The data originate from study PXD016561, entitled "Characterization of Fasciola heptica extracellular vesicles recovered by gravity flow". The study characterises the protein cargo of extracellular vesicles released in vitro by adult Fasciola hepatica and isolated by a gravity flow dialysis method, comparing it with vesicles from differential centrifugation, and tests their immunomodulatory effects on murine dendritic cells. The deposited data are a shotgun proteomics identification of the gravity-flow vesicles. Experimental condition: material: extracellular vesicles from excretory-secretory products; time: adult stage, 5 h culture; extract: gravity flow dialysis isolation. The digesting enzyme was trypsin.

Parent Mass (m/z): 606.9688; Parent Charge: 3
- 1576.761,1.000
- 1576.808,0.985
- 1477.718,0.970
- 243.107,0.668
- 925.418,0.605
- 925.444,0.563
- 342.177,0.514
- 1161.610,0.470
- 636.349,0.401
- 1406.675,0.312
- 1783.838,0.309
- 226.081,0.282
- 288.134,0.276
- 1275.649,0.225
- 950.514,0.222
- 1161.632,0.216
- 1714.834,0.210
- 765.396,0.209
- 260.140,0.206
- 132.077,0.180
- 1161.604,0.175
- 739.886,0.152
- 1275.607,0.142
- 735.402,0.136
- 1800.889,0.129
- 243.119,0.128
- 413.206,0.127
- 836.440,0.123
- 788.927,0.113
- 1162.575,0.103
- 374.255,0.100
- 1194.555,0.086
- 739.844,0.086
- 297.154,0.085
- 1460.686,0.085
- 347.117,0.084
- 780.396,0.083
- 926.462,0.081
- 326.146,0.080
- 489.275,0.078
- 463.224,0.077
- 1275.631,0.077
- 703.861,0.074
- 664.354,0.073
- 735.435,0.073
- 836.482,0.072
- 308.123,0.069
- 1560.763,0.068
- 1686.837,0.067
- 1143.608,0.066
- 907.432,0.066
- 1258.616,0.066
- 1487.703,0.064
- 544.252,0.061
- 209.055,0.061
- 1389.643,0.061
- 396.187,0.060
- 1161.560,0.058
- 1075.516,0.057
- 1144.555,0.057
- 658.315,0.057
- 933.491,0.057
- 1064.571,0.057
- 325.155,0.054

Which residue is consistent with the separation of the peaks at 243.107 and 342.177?
The peaks are 99.070 apart, matching valine (V) with residue mass 99.068.

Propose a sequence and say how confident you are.
NQVAMNPNNTVFDAKR
Certainty: almost certain

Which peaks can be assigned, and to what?
226.081 [b2-NH3], 243.107 [b2], 325.155 [b3-NH3], 326.146 [internal-NPN], 342.177 [b3], 374.255 [y3], 396.187 [b4-NH3], 489.275 [y4], 544.252 [b5], 636.349 [y5], 735.402 [y6], 780.396 [y14-NH3++], 933.491 [y8-NH3], 950.514 [y8], 1143.608 [y10-H2O], 1144.555 [y10-NH3], 1161.604 [y10], 1258.616 [y11-NH3], 1275.649 [y11], 1389.643 [y12-NH3], 1406.675 [y12], 1460.686 [y13-NH3], 1477.718 [y13], 1576.808 [y14], 1686.837 [y15-H2O]

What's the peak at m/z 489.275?
m/z 489.275: y4, the last 4 residues (DAKR), charge 1+.

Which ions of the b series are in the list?
b2, b3 and b5.

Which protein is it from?
Heat shock protein 70 (HSP70, B1NI98), residues 54 to 69.